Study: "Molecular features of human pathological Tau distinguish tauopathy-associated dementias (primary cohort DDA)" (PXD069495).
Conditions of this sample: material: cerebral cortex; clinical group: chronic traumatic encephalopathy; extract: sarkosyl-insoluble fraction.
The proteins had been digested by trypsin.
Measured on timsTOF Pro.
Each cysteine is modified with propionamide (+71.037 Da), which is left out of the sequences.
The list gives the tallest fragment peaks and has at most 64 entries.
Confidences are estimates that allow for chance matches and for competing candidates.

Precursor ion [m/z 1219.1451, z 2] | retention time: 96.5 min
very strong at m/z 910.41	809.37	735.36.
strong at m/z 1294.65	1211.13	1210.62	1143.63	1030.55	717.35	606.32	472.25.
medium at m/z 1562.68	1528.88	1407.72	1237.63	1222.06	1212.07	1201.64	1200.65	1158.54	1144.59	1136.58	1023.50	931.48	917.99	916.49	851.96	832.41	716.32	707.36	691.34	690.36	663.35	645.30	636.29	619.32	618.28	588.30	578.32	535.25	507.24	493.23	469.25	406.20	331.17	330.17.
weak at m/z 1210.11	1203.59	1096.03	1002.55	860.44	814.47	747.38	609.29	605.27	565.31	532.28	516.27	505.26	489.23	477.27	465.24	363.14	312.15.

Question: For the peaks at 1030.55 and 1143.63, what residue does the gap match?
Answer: Taking the difference yields 113.08, in agreement with leucine or isoleucine (L/I), residue mass 113.08.

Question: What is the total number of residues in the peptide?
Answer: Residues: 22.

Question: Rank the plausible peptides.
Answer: VTEYLEPVVLGTIITPDEYTGK
Reliability: 99%

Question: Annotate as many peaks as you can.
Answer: [(735.36, "b6"), (910.41, "y8"), (809.37, "y7"), (1294.65, "y12"), (606.32, "b5"), (1210.62, "p-17^2"), (1143.63, "b10"), (1030.55, "b9"), (717.35, "b6-18"), (578.32, "a5"), (931.48, "b8"), (493.23, "b4"), (1023.50, "y9"), (1407.72, "y13"), (916.49, "y17^2"), (707.36, "a6"), (406.20, "int EYL"), (851.96, "y16^2"), (1136.58, "y10"), (507.24, "int TEYL"), (588.30, "b5-18"), (1200.65, "b11"), (832.41, "b7"), (330.17, "b3"), (619.32, "y11^2"), (1237.63, "y11"), (465.24, "a4"), (312.15, "b3-18"), (1002.55, "a9")]

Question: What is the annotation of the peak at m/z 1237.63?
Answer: Ion: y11. m/z: 1237.63. Corresponds to the last 11 residues (TIITPDEYTGK), charge 1+.

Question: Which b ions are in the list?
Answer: b3, b4, b5, b6, b7, b8, b9, b10 and b11.